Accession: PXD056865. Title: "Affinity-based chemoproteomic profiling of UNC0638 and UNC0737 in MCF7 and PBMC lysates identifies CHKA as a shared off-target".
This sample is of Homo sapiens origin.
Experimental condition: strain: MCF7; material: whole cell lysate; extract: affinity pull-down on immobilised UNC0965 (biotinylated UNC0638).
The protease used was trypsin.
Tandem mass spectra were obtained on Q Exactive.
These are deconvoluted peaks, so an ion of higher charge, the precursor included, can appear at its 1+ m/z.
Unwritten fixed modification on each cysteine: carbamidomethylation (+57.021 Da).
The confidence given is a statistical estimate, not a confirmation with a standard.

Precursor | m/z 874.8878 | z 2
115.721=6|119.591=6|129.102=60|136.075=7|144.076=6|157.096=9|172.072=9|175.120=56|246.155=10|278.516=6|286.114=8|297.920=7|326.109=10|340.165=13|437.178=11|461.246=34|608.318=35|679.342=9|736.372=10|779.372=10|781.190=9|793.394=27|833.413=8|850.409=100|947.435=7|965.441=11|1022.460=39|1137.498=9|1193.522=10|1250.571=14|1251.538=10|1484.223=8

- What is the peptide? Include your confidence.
  1. GVGGNNGGNGN[Deamidated]GGGAFSQAR - 99%

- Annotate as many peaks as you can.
  175.12  y1 +R
246.16  y2 +A
461.25  y4 +SQ
608.32  y5 +F
679.34  y6 +A
736.37  y7 +G
793.39  y8 +G
850.41  y9 +G
965.44  y10 +N[Deamidated]
1022.46  y11 +G
1193.52  y13 +GN
1250.57  y14 +G
157.10  b2 +GV
947.44  y10-H2O
129.10  a2
144.08  int(GN-CO)
172.07  int(GN)
286.11  int(GNN)